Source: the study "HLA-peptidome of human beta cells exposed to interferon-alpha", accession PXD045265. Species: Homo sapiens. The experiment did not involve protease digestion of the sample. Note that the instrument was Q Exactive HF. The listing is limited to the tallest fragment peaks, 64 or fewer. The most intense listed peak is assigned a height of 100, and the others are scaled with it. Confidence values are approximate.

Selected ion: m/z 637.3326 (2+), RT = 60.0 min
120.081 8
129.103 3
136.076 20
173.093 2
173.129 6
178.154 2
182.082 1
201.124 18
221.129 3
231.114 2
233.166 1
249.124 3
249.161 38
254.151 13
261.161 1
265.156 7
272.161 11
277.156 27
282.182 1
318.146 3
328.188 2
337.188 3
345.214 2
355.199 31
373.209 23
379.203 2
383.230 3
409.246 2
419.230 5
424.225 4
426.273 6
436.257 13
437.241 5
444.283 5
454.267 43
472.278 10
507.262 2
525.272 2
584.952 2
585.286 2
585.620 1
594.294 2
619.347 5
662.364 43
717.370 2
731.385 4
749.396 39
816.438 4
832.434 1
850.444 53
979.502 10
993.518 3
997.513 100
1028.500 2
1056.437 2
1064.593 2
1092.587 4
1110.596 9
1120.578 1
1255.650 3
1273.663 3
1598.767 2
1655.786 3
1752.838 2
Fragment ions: 182.08 y1 | 662.36 y5 | 749.40 y6 | 850.44 y7 | 997.51 y8 | 1110.60 y9 | 277.16 b2 | 424.23 b3 | 525.27 b4 | 993.52 b8 | 1092.59 b9 | 731.39 y6-H2O | 832.43 y7-H2O | 979.50 y8-H2O | 507.26 b4-H2O | 594.29 b5-H2O | 249.16 a2 | 1064.59 a9 | 1273.66 precursor | 221.13 internal-FT-CO | 231.11 internal-FT-H2O | 233.17 internal-LF-CO | 249.12 internal-FT | 261.16 internal-LF | 120.08 immonium F | 136.08 immonium Y
Candidates:
- YLFTSPQRVY (0.99)
Intensity explained: 61%
Protein: Protein unc-50 homolog (UNC50, Q53HI1)
Position in protein: 55-64
Protein's organism: Homo sapiens
Order not shown by the fragments: P6-R8